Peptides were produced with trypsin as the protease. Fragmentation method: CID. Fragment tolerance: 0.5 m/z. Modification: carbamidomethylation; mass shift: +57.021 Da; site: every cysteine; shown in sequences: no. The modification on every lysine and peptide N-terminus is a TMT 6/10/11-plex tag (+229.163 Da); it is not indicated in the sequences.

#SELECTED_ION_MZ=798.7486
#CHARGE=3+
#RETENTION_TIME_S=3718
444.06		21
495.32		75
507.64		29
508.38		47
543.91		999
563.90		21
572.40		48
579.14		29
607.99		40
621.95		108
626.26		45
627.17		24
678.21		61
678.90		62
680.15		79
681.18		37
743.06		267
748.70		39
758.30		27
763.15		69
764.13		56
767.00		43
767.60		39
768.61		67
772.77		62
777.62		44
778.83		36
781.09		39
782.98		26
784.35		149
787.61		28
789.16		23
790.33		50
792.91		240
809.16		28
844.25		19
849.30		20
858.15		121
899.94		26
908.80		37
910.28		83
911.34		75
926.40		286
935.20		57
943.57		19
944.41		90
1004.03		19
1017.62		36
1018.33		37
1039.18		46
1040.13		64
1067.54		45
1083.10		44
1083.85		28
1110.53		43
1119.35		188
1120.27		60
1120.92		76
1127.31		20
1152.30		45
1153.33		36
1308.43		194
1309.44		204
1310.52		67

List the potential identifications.
SLGRPCADGVLETETAFVSR [firm]

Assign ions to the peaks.
543.91 b8^2+, 579.14 y5, 621.95 b10^2+, 678.21 b11^2+, 680.15 y6, 681.18 y6 M+1, 743.06 b12^2+, 784.35 b13-H2O^2+, 792.91 p-H2O^3+, 809.16 y7, 858.15 b14^2+, 910.28 y8, 944.41 b16^2+, 1110.53 b19^2+, 1152.30 y10, 1153.33 y10 M+1, 1308.43 y12

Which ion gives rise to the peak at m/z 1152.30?
For m/z 1152.30, the assignment is y10: the last 10 residues (LETETAFVSR), charge 1+.